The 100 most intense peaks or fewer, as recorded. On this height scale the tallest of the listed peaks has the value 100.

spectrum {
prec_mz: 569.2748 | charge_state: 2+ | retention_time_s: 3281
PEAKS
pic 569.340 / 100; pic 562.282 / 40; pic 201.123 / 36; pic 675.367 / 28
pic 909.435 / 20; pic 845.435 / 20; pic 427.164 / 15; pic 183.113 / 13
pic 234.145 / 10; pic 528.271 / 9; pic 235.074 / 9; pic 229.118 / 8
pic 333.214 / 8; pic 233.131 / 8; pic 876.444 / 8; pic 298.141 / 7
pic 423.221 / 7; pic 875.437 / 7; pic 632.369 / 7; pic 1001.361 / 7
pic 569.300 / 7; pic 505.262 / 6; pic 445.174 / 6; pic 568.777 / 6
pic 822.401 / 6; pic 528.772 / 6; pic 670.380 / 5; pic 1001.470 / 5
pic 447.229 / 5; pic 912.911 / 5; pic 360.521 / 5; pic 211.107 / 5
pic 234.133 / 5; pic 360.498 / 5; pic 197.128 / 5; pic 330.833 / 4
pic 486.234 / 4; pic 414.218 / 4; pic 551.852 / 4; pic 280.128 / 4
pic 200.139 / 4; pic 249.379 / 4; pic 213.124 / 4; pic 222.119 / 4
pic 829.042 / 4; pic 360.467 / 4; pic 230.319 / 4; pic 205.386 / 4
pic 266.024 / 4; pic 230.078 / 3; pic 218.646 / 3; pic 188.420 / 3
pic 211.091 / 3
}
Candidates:
1) EVSM[Oxidation]LGGDVSK	high
PTMs: oxidation on M4
Formula: C46H80N12O19S
Calculated mass: 1136.5383 Da
Error: -2.9 ppm
Share of listed intensity explained: 42%
Bond coverage: 7 of 10
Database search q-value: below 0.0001
From protein: Phosphopantetheine adenylyltransferase (coaD, Q8KDS9)
Protein's organism: Chlorobaculum tepidum
Residues the ladder does not order: E1-V2, G7-D8, S10-K11
Labelled peaks: [(201.123, "a2"), (211.107, "b2-H2O"), (229.118, "b2"), (230.078, "internal GGD"), (234.145, "y2"), (235.074, "internal SM[Oxidation]"), (298.141, "b3-H2O"), (333.214, "y3"), (445.174, "b4-H2O"), (447.229, "internal VSM[Oxidation]L"), (505.262, "y5"), (562.282, "y6"), (675.367, "y7"), (822.401, "y8"), (845.435, "y9-CH4SO"), (909.435, "y9")]

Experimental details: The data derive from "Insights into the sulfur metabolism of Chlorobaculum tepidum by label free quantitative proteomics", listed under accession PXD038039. The biological material was derived from Chlorobaculum tepidum TLS. Enzyme used for proteolysis: trypsin. The peptide ions were fragmented by HCD.